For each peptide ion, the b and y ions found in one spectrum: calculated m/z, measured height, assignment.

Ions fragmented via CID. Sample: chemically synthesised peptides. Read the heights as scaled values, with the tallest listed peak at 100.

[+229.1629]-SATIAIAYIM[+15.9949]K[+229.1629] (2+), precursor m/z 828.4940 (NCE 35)
317.202	10	b1
376.276	45	y1
388.239	13	b2
489.287	46	b3
523.311	21	y2
584.354	17	y8^2+
602.371	64	b4
634.878	6	y9^2+
636.395	19	y3
670.396	5	y10^2+
673.408	98	b5
786.492	100	b6
799.459	71	y4
857.529	73	b7
870.496	64	y5
983.580	34	y6
1020.593	46	b8
1054.617	56	y7
1133.677	34	b9
1167.701	22	y8
1268.749	10	y9
1280.712	16	b10
1339.786	10	y10

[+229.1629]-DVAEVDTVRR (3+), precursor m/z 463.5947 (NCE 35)
175.119	34	y1
266.172	100	y4^2+
323.685	5	y5^2+
331.220	4	y2
345.197	12	b1
373.219	63	y6^2+
430.288	9	y3
437.741	11	y7^2+
444.266	15	b2
515.303	18	b3
522.793	19	y9^2+
531.336	5	y4
607.833	100	b9^2+
644.345	62	b4
646.363	5	y5
743.414	4	b5
745.432	3	y6
858.441	31	b6
1058.557	2	b8

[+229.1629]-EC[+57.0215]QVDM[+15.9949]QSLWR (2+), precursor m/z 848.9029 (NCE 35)
647.302	14	b3
746.370	14	b4
836.408	43	y6
861.397	100	b5

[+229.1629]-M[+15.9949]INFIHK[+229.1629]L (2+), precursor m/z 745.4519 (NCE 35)
377.206	6	b1
489.360	100	y2
490.290	9	b2
604.333	6	b3
626.419	36	y3
679.905	39	b7^2+
739.503	6	y4
751.401	6	b4
864.485	15	b5
886.571	9	y5
1000.614	18	y6
1001.544	18	b6
1113.698	12	y7

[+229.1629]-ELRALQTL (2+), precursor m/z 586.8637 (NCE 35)
233.150	11	y2
350.221	9	b4^2+
359.213	31	b1
406.763	11	b5^2+
407.761	6	y7^2+
470.793	51	b6^2+
472.297	20	b2
474.292	11	y4
521.316	100	b7^2+
545.329	3	y5
628.398	9	b3
699.435	6	b4
701.430	11	y6
812.519	11	b5
814.515	46	y7
940.578	17	b6

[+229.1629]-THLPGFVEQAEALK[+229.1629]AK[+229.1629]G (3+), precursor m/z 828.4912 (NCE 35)
331.218	4	b1
431.300	2	y4^2+
433.297	4	y2
441.755	2	b6^2+
468.277	14	b2
487.842	1	y5^2+
491.290	1	b7^2+
504.334	7	y3
523.360	7	y6^2+
555.811	2	b8^2+
581.361	22	b3
587.882	2	y7^2+
619.840	5	b9^2+
623.400	3	y8^2+
655.359	4	b10^2+
678.414	2	b4
687.429	7	y9^2+
719.880	4	b11^2+
735.435	3	b5
751.951	3	y10^2+
755.399	6	b12^2+
801.485	6	y11^2+
811.941	2	b13^2+
861.592	8	y4
875.019	3	y12^2+
882.503	3	b6
903.530	5	y13^2+
952.056	100	y14^2+
974.676	5	y5
981.572	3	b7
990.570	10	b14^2+
1008.598	12	y15^2+
1026.088	4	b15^2+
1045.713	6	y6
1077.128	11	y16^2+
1110.615	4	b8
1174.756	4	y7
1245.793	4	y8
1373.852	2	y9
1438.753	2	b11
1502.894	2	y10
1749.031	1	y12

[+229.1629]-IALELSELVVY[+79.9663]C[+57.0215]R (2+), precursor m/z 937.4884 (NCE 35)
343.254	21	b1
414.291	20	b2
445.204	2	y6^2+
509.725	3	y7^2+
527.375	9	b3
553.241	3	y8^2+
578.179	12	y3
609.783	3	y9^2+
656.418	28	b4
674.304	3	y10^2+
677.248	21	y4
730.846	7	y11^2+
766.365	14	y12^2+
769.502	20	b5
776.316	23	y5
856.534	19	b6
889.400	100	y6
985.577	20	b7
1018.443	8	y7
1098.661	24	b8
1105.475	26	y8
1197.729	20	b9
1218.559	18	y9
1296.798	9	b10
1347.601	5	y10
1460.686	12	y11
1531.723	16	y12
1539.827	2	b11
1699.858	4	b12

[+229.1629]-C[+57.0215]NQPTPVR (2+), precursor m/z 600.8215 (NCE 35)
175.119	6	y1
349.203	1	y6^2+
371.240	10	y3
390.201	10	b1
406.225	1	y7^2+
472.288	3	y4
504.244	16	b2
569.341	100	y5
632.302	38	b3
697.399	6	y6
729.355	3	b4
811.442	16	y7
830.403	51	b5
1026.524	21	b7

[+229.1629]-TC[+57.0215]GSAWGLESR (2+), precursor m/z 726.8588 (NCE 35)
262.151	56	y2
331.218	15	b1
374.193	4	y6^2+
391.194	3	y3
491.249	10	b2
504.278	3	y4
548.270	9	b3
561.299	21	y5
635.302	23	b4
706.339	60	b5
747.378	17	y6
818.416	12	y7
892.418	45	b6
905.448	12	y8
949.440	48	b7
962.469	29	y9
1062.524	39	b8
1122.500	37	y10
1191.567	100	b9
1278.599	19	b10

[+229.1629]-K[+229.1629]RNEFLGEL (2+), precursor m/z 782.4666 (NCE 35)
493.811	38	b4^2+
567.345	27	b5^2+
587.428	4	b1
623.887	31	b6^2+
652.398	35	b7^2+
707.361	4	y6
716.919	100	b8^2+
743.529	4	b2
857.572	2	b3
977.505	4	y8
986.615	4	b4

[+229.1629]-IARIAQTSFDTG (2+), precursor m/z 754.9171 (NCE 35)
343.254	1	b1
492.314	1	b7^2+
526.214	1	y5
535.830	4	b8^2+
570.393	2	b3
609.364	6	b9^2+
666.877	100	b10^2+
683.477	1	b4
717.401	14	b11^2+
882.572	2	b6
983.620	1	b7
1070.652	2	b8
1166.580	2	y11
1217.720	1	b9

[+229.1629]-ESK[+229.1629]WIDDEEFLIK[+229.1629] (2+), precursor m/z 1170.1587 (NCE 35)
359.213	3	b1
376.276	32	y1
446.245	2	b2
489.360	23	y2
602.444	13	y3
609.350	6	b6^2+
666.864	14	b7^2+
731.385	6	b8^2+
749.512	25	y4
768.911	1	y10^2+
795.906	25	b9^2+
803.503	24	b3
869.440	36	b10^2+
878.555	14	y5
925.982	43	b11^2+
947.540	8	y11^2+
982.524	18	b12^2+
989.582	35	b4
991.056	48	y12^2+
1007.597	71	y6
1102.666	25	b5
1122.624	88	y7
1217.693	100	b6
1237.651	23	y8
1332.720	83	b7
1350.735	17	y9
1461.763	11	b8
1536.815	19	y10
1590.805	23	b9
1737.874	14	b10
1850.958	23	b11
1894.073	3	y11
1964.042	26	b12
1981.105	5	y12

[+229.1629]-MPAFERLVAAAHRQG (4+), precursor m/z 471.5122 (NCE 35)
249.133	28	y4^2+
284.651	10	y5^2+
320.170	4	y6^2+
355.688	3	y7^2+
360.199	28	y3
361.211	17	b1
405.222	4	y8^2+
458.263	19	b2
461.764	4	y9^2+
481.260	12	b6^2+
497.258	45	y4
508.279	16	y14^3+
529.301	14	b3
537.802	23	b7^2+
539.815	1	y10^2+
560.650	13	b13^3+
568.295	23	y5
587.336	38	b8^2+
603.337	4	b14^3+
604.336	8	y11^2+
622.855	77	b9^2+
639.332	10	y6
658.373	100	b10^2+
676.369	3	b4
677.871	12	y12^2+
693.892	59	b11^2+
710.369	5	y7
713.389	4	y13^2+
761.916	4	y14^2+
762.421	5	b12^2+
805.412	3	b5

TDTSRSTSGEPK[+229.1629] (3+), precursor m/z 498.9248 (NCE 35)
217.082	5	b2
237.168	78	y2^2+
301.689	1	y3^2+
318.130	1	b3
330.200	2	y4^2+
373.716	2	y5^2+
375.175	2	b7^2+
376.276	17	y1
405.162	1	b4
418.691	3	b8^2+
424.240	2	y6^2+
447.202	3	b9^2+
467.756	3	y7^2+
473.328	100	y2
511.723	77	b10^2+
545.806	2	y8^2+
560.249	2	b11^2+
561.263	2	b5
589.322	6	y9^2+
602.371	2	y3
639.846	28	y10^2+
659.393	2	y4
697.360	1	y11^2+
749.342	2	b7
836.374	2	b8
893.396	2	b9
1022.439	20	b10